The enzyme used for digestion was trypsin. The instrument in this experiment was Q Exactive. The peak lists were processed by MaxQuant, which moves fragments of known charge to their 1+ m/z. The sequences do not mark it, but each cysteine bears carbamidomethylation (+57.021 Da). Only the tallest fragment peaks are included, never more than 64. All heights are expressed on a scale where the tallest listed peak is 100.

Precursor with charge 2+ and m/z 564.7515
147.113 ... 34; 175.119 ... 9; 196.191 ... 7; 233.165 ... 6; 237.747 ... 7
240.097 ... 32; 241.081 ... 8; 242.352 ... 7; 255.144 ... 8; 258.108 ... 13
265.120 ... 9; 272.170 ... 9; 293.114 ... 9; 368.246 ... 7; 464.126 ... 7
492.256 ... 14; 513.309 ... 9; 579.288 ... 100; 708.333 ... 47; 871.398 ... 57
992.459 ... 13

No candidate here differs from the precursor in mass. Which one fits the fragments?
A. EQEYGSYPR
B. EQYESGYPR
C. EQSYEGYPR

EQYESGYPR, option B. A count of matched b and y ions gives 5 for A, 7 for B and 5 for C.

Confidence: very strong, 99%
Peak labels: 579.288 y5+, 871.398 y7+, 708.333 y6+, 240.097 b2-H2O+, 492.256 y4+, 258.108 b2+, 293.114 int. YE, 265.120 int. YE-CO, 272.170 y2+, 175.119 y1+, 255.144 y2-NH3+, 241.081 b2-NH3+